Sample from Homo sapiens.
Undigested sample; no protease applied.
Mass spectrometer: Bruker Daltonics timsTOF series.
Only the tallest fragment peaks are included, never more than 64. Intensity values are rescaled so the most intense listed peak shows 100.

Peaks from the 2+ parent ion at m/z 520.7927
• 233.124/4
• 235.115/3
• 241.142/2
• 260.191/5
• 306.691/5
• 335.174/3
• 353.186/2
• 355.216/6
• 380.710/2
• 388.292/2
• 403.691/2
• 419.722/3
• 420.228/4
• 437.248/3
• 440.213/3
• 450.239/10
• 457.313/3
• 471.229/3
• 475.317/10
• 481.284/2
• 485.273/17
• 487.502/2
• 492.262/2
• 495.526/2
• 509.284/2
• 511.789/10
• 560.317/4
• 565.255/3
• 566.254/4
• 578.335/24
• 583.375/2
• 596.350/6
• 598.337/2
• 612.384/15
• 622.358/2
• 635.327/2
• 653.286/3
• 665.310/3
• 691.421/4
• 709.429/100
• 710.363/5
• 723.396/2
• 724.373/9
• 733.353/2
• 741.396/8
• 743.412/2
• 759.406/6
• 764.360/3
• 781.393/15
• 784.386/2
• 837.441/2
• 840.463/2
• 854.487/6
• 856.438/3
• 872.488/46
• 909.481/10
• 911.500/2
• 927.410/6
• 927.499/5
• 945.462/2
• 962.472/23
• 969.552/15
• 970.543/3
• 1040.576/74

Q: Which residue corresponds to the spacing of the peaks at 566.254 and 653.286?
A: The residue mass of serine (S) is 87.032, which matches the gap of 87.032.

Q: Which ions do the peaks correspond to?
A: {"y2+": 260.191, "y3+": 388.292, "y4+": 475.317, "y5+": 612.384, "y5++": 306.691, "y6+": 709.429, "y6++": 355.216, "y7+": 872.488, "y8+": 969.552, "y8++": 485.273, "b5+": 566.254, "b6+": 653.286, "b7+": 781.393, "b8+": 909.481, "y4-H2O+": 457.313, "y6-H2O+": 691.421, "y7-H2O+": 854.487, "b7-NH3+": 764.360, "prec-H2O++": 511.789, "prec+": 1040.576, "int. PH": 235.115, "int. HSK-H2O": 335.174, "int. HSK": 353.186, "int. PHSK": 450.239, "int. HSKK": 481.284, "int. PHSKK": 578.335, "int. PYPHSK": 710.363, "y8+ M+1": 970.543}

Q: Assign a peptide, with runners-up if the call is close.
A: APYPHSKKL (99%)

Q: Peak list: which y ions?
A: y2, y3, y4, y5, y6, y7 and y8.

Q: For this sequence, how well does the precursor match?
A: Error in ppm: -10.2 (calculated m/z 520.7980).

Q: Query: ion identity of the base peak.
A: m/z 709.429 represents y6+, namely the last 6 residues (PHSKKL), charge 1+.